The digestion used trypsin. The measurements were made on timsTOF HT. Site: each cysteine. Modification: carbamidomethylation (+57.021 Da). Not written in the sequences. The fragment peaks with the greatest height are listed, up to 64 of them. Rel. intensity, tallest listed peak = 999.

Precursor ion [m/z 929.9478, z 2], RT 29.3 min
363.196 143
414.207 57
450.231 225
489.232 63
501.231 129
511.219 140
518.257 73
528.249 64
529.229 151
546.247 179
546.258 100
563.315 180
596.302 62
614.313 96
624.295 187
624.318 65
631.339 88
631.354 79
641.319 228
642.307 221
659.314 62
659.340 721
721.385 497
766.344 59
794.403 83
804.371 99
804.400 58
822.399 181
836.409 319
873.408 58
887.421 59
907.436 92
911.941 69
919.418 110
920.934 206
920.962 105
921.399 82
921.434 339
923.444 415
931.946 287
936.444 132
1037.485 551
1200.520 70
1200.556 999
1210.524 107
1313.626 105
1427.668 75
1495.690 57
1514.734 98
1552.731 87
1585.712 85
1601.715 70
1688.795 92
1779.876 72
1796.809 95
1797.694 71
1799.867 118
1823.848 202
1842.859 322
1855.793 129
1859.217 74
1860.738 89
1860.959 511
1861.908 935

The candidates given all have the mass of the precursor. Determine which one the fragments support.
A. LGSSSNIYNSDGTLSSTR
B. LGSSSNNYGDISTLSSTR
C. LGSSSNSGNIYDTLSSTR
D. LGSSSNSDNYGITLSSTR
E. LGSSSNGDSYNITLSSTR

Final answer: A, LGSSSNIYNSDGTLSSTR. Matching the b and y ions to the spectrum gives 18 for A, 10 for B, 10 for C, 10 for D and 10 for E.

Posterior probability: 99%
Assigned peaks: y3 +STR (363.20), y4 +S (450.23), y5 +L (563.32), y7 +GT (721.39), y8 +D (836.41), y9 +S (923.44), y10 +N (1037.49), y11 +Y (1200.56), y12 +I (1313.63), y13 +N (1427.67), y14 +S (1514.73), y15 +S (1601.72), y16 +S (1688.80), y17++ +G (873.41), b6 (546.25), b7 +I (659.34), b8 +Y (822.40), b9 +N (936.44), b6-H2O (528.25), b6-NH3 (529.23), b7-H2O (641.32), b7-NH3 (642.31), b8-H2O (804.40), b9-NH3 (919.42), a6 (518.26), a7 (631.34), a8 (794.40), p-H2O++ (920.93), p-NH3++ (921.43)